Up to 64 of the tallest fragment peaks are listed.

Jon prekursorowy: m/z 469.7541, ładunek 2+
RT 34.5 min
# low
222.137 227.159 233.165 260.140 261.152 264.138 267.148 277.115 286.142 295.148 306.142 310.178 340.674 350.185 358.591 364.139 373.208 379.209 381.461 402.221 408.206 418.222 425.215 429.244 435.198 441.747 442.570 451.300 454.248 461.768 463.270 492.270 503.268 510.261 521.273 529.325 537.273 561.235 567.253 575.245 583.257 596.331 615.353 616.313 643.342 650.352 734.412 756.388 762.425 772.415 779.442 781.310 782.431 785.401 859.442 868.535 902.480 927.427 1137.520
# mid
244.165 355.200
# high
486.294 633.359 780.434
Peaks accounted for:
244.165,y2
373.208,y3
486.294,y4
633.359,y5
780.434,y6
306.142,b3
355.200,y3-H2O
615.353,y5-H2O
762.425,y6-H2O
435.198,b4-H2O
537.273,int(FFIE)
Likeliest peptide: GTFFIEPK [99%]
Modified residues: none
Molecular formula: C46H67N9O12
Monoisotopic mass: 937.4909 Da
Intensity explained: 67%
Taxon: Flavobacterium johnsoniae

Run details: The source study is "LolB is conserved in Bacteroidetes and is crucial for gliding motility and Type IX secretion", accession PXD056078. Species sampled: Flavobacterium johnsoniae. Enzyme: trypsin. These spectra were measured on timsTOF Pro.